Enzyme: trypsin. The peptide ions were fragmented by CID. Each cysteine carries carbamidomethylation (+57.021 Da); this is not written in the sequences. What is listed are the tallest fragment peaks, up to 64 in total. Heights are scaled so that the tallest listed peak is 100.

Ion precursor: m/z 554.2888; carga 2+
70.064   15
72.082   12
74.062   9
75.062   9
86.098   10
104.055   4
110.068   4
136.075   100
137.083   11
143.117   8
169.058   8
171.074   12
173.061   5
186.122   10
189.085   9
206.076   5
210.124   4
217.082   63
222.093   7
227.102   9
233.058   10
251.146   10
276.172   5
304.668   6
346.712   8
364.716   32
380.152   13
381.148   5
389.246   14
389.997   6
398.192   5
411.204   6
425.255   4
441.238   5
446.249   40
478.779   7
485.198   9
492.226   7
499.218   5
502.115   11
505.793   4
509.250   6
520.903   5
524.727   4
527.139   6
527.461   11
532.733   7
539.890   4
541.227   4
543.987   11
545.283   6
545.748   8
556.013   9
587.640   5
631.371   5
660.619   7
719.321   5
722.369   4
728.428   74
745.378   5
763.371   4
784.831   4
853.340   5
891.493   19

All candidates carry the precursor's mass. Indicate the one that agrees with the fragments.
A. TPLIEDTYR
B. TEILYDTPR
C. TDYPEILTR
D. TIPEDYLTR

Which one? C, TDYPEILTR. Number of matched b and y ions: 0 for A, 0 for B, 10 for C and 4 for D.

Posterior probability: 98%
Peaks accounted for: 276.17 [y2], 389.25 [y3], 631.37 [y5], 728.43 [y6], 364.72 [y6++], 891.49 [y7], 446.25 [y7++], 217.08 [b2], 380.15 [b3], 719.32 [b6], 189.09 [a2], 545.28 [p-H2O++], 227.10 [internal-PE], 70.06 [imm. P], 86.10 [imm. L/I], 136.08 [imm. Y]